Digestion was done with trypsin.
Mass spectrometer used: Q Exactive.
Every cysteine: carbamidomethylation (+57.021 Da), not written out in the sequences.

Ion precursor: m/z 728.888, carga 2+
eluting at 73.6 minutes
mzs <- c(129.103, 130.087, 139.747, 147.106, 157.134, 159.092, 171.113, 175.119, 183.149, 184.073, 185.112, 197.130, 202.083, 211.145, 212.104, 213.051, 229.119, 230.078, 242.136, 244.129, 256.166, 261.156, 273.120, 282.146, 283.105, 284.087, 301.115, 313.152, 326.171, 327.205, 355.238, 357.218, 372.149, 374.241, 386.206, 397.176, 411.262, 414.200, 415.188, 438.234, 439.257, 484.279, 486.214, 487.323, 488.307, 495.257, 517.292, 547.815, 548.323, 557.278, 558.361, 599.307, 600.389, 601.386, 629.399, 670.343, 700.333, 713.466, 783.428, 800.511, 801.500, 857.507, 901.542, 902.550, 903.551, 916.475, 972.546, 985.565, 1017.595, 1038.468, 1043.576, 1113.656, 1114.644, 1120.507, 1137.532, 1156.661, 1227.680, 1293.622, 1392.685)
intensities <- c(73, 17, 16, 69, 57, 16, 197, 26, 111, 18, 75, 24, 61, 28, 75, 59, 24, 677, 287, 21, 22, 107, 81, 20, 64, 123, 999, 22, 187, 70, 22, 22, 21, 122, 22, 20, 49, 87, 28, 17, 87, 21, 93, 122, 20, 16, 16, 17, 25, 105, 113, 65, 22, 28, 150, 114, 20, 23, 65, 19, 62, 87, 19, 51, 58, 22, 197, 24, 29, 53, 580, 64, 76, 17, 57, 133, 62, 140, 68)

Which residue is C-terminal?
Lysine, i.e. K.

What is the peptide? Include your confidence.
NDAIADEVAALLNK, probability 99%

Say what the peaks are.
261.156 y_2, 374.241 y_3, 487.323 y_4, 558.361 y_5, 629.399 y_6, 857.507 y_8, 972.546 y_9, 1043.576 y_10, 1156.661 y_11, 230.078 b_2, 301.115 b_3, 414.200 b_4, 129.103 y_1-H2O, 130.087 y_1-NH3, 244.129 y_2-NH3, 357.218 y_3-NH3, 213.051 b_2-NH3, 283.105 b_3-H2O, 284.087 b_3-NH3, 397.176 b_4-NH3, 1293.622 b_13-NH3, 202.083 a_2, 273.120 a_3, 386.206 a_4, 229.119 EV internal, 256.166 AIA internal
Looks chimeric with: IGALPIDIVGVVSNHFDYQK [z=3] - 171.113 b_2, 438.234 y_3, 700.333 y_5, 1038.468 y_8, 1137.532 y_9, 1392.685 y_12